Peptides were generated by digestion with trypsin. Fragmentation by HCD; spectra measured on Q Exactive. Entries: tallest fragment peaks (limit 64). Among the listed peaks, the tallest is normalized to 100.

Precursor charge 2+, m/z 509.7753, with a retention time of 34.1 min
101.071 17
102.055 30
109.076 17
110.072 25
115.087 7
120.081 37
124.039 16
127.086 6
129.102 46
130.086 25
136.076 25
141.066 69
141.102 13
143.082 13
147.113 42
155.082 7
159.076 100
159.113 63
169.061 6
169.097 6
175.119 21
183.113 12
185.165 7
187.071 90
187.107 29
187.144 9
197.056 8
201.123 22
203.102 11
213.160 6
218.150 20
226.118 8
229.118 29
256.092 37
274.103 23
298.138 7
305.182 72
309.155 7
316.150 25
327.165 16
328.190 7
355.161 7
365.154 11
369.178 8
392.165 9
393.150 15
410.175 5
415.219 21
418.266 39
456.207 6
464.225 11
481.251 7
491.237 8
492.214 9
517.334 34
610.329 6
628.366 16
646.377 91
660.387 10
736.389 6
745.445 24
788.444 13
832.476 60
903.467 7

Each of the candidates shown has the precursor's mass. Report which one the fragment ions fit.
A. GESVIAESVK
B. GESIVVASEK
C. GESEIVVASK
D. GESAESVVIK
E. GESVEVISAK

Best fit: E
b and y ions matched to peaks: 6 for A, 5 for B, 6 for C, 5 for D and 10 for E.

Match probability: 99%
Peak annotations: 159.08: a2; 646.38: y6; 187.07: b2; 305.18: y3; 159.11: SV-28 internal; 832.48: y8; 129.10: y1-18; 147.11: y1; 418.27: y4; 256.09: b3-18; 517.33: y5; 102.06: imm(E); 187.11: SV internal; 229.12: VE internal; 316.15: ESV internal; 130.09: y1-17; 745.45: y7; 274.10: b3; 201.12: y2-17; 415.22: SVEV internal; 218.15: y2; 628.37: y6-18; 185.17: VI-28 internal; 298.14: ESV-18 internal; 355.16: b4-18; 169.06: b2-18; 213.16: VI internal; 169.10: SV-18 internal